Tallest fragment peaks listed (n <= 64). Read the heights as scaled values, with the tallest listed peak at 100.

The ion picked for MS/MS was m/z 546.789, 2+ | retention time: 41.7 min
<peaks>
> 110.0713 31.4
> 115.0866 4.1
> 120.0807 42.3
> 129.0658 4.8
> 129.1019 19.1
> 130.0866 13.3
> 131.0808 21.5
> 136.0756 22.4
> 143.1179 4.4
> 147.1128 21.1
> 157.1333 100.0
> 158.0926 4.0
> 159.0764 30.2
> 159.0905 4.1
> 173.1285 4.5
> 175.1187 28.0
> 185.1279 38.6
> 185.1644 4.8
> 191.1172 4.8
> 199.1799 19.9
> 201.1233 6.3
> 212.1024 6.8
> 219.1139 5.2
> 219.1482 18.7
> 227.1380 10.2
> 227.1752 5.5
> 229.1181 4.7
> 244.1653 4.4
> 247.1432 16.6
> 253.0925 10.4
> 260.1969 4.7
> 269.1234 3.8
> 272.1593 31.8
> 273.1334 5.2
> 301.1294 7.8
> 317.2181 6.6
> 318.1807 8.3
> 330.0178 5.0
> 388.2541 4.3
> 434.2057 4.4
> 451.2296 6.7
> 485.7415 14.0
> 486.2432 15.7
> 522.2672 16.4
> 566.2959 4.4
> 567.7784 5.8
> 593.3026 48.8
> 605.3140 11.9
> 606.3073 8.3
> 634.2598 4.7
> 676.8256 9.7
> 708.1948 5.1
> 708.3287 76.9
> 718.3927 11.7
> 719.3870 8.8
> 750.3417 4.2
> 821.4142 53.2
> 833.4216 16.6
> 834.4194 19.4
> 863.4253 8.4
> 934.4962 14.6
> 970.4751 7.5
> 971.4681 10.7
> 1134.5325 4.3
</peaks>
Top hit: SALLDAAFER
Probability correct: 0.99
Modifications: none
Cleavages seen: 7 of 9
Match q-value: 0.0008
Order taken from the database: S1-A2, F8-E9
Matched peaks:
y1 175.1187
y3 451.2296
y4 522.2672
y5 593.3026
y6 708.3287
y7 821.4142
y8 934.4962
b2 159.0764
b3 272.1593
y1-NH3 158.0926
y3-NH3 434.2057
a2 131.0808
a3 244.1653
imm F 120.0807

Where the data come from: Peptides were generated by digestion with trypsin. The peptide ions were fragmented by HCD; the mass spectrometer was Q Exactive.